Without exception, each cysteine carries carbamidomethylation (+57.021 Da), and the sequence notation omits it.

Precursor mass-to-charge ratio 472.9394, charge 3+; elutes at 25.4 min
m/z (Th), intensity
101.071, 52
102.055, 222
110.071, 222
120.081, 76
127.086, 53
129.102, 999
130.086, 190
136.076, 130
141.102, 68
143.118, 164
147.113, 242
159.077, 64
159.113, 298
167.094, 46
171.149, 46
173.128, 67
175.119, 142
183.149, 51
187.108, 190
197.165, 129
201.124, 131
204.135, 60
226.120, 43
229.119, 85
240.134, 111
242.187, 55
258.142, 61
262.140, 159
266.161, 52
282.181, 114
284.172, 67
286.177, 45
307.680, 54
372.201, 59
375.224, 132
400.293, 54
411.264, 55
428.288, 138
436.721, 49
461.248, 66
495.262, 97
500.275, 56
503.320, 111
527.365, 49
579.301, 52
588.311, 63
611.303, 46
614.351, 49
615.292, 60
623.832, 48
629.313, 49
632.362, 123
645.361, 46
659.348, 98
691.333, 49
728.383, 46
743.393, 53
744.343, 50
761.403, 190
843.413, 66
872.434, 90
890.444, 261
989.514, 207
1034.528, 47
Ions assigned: 129.102 [y1-H2O] | 890.444 [y7] | 147.113 [y1] | 102.055 [immonium E] | 989.514 [y8] | 130.086 [y1-NH3] | 761.403 [y6] | 262.140 [y2] | 428.288 [b4] | 375.224 [y3] | 632.362 [y5] | 503.320 [y4] | 495.262 [y8++] | 872.434 [y7-H2O] | 588.311 [y10++] | 372.201 [y6-H2O++] | 500.275 [internal Q[+0.9840]EKI] | 242.187 [b2] | 411.264 [b4-NH3] | 307.680 [y5-H2O++] | 400.293 [a4] | 743.393 [y6-H2O] | 579.301 [y10-H2O++] | 614.351 [y5-H2O] | 436.721 [y7-H2O++] | 286.177 [internal SVV]
Proposed peptide: KLSVVEQ[+0.9840]EKIDK
Probability correct: 90%
Mods: deamidation on Q7
Chemical formula: C62H109N15O22
Monoisotopic mass: 1415.7872 Da
Mass error: +6.5 ppm
Explained intensity: 54%
Bonds covered: 9 of 11
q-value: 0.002
Protein match: phosphopyruvate hydratase (ENO1, A0A3Q2IEM4)
Residues: 204-215
Measured neutral mass: 1415.796 Da

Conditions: Sample source (organism): Equus caballus. Sample details: material: embryo (conceptus). Cleavage enzyme: trypsin. Spectra were recorded on Q Exactive HF using HCD fragmentation.